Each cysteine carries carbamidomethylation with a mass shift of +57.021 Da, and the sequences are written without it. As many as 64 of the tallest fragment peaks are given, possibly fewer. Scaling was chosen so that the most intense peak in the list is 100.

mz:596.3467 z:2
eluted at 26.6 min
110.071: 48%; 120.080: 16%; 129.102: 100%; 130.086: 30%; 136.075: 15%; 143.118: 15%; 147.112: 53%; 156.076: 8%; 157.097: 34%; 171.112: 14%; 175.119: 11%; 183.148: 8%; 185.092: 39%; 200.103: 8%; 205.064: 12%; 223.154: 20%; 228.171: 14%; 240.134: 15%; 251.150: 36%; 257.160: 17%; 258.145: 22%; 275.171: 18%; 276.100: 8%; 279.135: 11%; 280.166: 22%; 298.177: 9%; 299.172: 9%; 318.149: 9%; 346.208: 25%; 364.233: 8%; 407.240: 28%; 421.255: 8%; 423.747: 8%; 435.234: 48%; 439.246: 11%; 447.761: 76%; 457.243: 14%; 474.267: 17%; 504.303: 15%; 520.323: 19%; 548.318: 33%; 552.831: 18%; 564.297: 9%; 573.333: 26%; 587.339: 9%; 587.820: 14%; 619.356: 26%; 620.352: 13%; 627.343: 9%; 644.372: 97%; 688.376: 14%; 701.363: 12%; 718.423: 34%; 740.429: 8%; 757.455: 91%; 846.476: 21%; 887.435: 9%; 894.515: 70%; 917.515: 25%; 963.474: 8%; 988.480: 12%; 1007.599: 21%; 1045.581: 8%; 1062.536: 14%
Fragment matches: Imm-H = 110.071; y(1)-H2O = 129.102; y(1)-NH3 = 130.086; int AV-CO = 143.118; y(1) = 147.112; a(2) = 157.097; int AV = 171.112; b(2) = 185.092; int QA = 200.103; int LH-CO = 223.154; int LH = 251.150; y(2)-H2O = 257.160; y(2)-NH3 = 258.145; y(2) = 275.171; b(3)-H2O = 280.166; b(3) = 298.177; int AVQ = 299.172; y(3) = 346.208; int LHI = 364.233; a(4) = 407.240; int HIAV = 421.255; b(8)^2+ = 423.747; b(4) = 435.234; y(8)-NH3^2+ = 439.246; y(8)^2+ = 447.761; y(4)-NH3 = 457.243; y(4) = 474.267; y(9)^2+ = 504.303; a(5) = 520.323; b(5) = 548.318; y(10)^2+ = 552.831; y(5) = 573.333; precursor-H2O^2+ = 587.339; b(6) = 619.356; y(6)-NH3 = 627.343; y(6) = 644.372; b(7) = 718.423; y(7)-NH3 = 740.429; y(7) = 757.455; b(8) = 846.476; y(8) = 894.515; b(9) = 917.515; y(9) = 1007.599; b(10) = 1045.581
Possible sequences:
1. SPLHIAVQAQK (prob. 99%)
PTMs: none
Elemental formula: C53H90N16O15
Calculated mass: 1190.6772 Da
Matched intensity: 85%
Backbone bonds with an ion: 10 of 10
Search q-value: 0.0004
Precursor neutral mass: 1190.679 Da

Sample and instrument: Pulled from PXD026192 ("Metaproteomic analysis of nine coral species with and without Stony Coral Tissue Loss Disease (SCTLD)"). Coral skeleton with tissue was lysed in 5% SDS by brushing and tip sonication, then reduced (DTT), alkylated (CAA) and trypsin-digested on micro S-traps; label-free bottom-up LC-MS/MS on an Orbitrap Fusion Lumos. Sample conditions: organism: Meandrina meandrites; material: coral nubbin (tissue with skeleton). Digest: trypsin. Instrument for these spectra: Orbitrap Fusion Lumos.